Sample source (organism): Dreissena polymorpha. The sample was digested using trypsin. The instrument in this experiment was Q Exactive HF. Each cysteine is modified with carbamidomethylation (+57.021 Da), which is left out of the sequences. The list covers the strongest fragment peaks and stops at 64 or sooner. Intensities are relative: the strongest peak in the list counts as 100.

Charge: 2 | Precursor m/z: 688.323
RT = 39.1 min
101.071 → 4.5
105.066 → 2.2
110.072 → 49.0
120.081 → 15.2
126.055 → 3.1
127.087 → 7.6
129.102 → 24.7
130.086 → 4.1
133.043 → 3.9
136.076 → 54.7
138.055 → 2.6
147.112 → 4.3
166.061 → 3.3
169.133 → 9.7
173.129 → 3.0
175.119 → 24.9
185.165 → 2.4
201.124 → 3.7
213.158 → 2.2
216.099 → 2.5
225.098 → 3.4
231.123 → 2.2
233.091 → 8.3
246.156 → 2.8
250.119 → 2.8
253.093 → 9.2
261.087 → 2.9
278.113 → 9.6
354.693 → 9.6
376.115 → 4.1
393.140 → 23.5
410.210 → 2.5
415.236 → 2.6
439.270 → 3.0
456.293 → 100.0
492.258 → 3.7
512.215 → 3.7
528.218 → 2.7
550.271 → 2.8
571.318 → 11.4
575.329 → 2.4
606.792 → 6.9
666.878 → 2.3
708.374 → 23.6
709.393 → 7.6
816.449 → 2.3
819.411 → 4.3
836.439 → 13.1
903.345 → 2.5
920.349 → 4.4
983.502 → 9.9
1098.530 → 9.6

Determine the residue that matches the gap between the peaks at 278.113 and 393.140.
Peak-to-peak difference 115.027; matches aspartate (D), residue mass 115.027.

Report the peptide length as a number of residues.
11 residues long.

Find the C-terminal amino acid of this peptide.
Arginine, written R.

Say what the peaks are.
456.293 is y4 | 136.076 is Y immonium | 110.072 is H immonium | 175.119 is y1 | 708.374 is y6 | 393.140 is b3 | 120.081 is F immonium | 836.439 is y7 | 571.318 is y5 | 983.502 is y8 | 278.113 is b2 | 1098.530 is y9 | 354.693 is y6++ | 253.093 is int HD | 606.792 is y10++ | 101.071 is Q immonium | 920.349 is b7 | 819.411 is y7-NH3 | 376.115 is b3-NH3 | 492.258 is y8++ | 225.098 is int HD-CO | 439.270 is y4-NH3 | 261.087 is b2-NH3 | 246.156 is y2 | 250.119 is a2 | 528.218 is int DFQH | 410.210 is y7-NH3++

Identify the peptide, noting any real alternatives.
YNDFQHDPLAR
Est. probability: 99%
Competing matches: none in contention

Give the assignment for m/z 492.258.
m/z 492.258 is assigned as y8++, that is, the last 8 residues (FQHDPLAR), charge 2+.

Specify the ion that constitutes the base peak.
What appears at m/z 456.293 is y4, namely the last 4 residues (PLAR), charge 1+.

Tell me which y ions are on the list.
y1, y2, y4, y5, y6, y7, y8, y9 and y10.

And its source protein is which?
Phospholipase B-like (DPMN_083818, A0A9D4BIT9), residues 429 to 439.